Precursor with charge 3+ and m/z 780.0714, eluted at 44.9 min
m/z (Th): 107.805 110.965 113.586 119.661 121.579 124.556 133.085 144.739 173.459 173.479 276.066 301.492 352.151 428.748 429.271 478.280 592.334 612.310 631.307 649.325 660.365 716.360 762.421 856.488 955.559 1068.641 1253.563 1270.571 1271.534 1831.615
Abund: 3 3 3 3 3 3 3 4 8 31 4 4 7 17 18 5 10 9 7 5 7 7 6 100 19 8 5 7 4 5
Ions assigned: {"428.75": "y8^2", "478.28": "y9^2", "612.31": "b7", "660.37": "y6", "856.49": "y8", "955.56": "y9", "1068.64": "y10", "1270.57": "b13"}
Proposed peptide: AQAAQAANAQESEIVPVEVSLGR [0.60]
Measured neutral mass: 2337.192 Da

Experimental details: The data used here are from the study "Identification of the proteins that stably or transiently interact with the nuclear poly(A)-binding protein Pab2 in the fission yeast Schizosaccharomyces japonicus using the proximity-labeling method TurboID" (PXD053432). The sample is from Schizosaccharomyces japonicus. The study asks which proteins stably or transiently associate with the nuclear poly(A)-binding protein Pab2 in fission yeast Schizosaccharomyces japonicus, as part of work on Pab2's role in centromeric heterochromatin. Biotinylated proteins from a strain expressing Pab2-TurboID were compared with those from the untagged parental strain. Recorded for this sample: material: vegetative cells; genotype: parental strain (untagged); treatment: no bait (parental control); extract: streptavidin enrichment of biotinylated proteins. Enzymatic digestion was performed using trypsin. Which instrument and fragmentation? Orbitrap Fusion and HCD.